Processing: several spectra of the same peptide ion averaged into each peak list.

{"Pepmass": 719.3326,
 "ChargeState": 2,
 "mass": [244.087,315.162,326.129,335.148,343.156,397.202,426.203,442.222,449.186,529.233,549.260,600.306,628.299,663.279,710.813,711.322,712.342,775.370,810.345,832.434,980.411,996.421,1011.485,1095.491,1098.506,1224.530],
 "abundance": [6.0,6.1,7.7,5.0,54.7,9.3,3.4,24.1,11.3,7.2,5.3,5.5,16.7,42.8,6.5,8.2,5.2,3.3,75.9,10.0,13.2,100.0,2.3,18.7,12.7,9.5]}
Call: VNEVWFDVNC[+57.0215]R (very high, 99%)
Theoretical neutral mass: 1436.6507 Da; Explained intensity: 87%; Order taken from the database: V1-N2, D7-V8, C10-R11
Peaks accounted for:
m/z 244.087: internal-NE
m/z 315.162: a3
m/z 326.129: b3-NH3
m/z 335.148: y2
m/z 343.156: b3
m/z 442.222: b4
m/z 449.186: y3
m/z 529.233: internal-NEVW
m/z 600.306: a5
m/z 628.299: b5
m/z 663.279: y5
m/z 710.813: prec-NH3²⁺
m/z 711.322: prec-NH3²⁺+i
m/z 775.370: b6
m/z 810.345: y6
m/z 996.421: y7
m/z 1095.491: y8
m/z 1224.530: y9

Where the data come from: The sample was sourced from Zea mays. The peptide ions were fragmented by CID.